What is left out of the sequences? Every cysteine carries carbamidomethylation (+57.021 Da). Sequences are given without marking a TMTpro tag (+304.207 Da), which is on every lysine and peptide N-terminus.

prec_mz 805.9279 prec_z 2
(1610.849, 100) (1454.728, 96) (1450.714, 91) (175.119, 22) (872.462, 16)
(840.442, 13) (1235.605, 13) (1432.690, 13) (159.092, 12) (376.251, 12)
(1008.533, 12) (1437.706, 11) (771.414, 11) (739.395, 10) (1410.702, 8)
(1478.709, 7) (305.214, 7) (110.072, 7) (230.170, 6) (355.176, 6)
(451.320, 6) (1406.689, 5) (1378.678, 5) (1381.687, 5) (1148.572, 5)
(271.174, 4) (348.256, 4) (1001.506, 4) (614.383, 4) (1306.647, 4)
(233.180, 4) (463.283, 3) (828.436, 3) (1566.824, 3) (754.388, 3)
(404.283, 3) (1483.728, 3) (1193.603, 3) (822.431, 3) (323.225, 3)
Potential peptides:
#1 ASFETPAWIER | very strong
Mods: only the fixed ones
Calculated monoisotopic mass: 1609.8425 Da
Mass error: -0.8 ppm
Matched intensity: 47%
Bond coverage: 7 of 10
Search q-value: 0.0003
Species: Python bivittatus
Measured neutral mass: 1609.841 Da
Order not shown by the fragments: P6-A7, W8-E10
Labelled peaks:
mz,ion
1610.849,p
175.119,y1
872.462,y7
840.442,b5
1235.605,y10
159.092,imm. W
376.251,b1
1008.533,b7
771.414,y6
739.395,b4
305.214,tag ion
355.176,internal-PAW
1148.572,y9
348.256,a1
1001.506,y8
463.283,b2
754.388,y6-NH3
822.431,b5-H2O

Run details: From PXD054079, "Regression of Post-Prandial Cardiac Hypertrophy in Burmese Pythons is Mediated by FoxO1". The sample was obtained from Python bivittatus. The sample: material: heart ventricle tissue; mixed: pooled feeding timepoints (TMT multiplex). Peptides were produced with trypsin as the protease. Instrument = Q Exactive HF-X. Peaks come from MaxQuant's processed lists, in which most multiply charged fragments are given as 1+.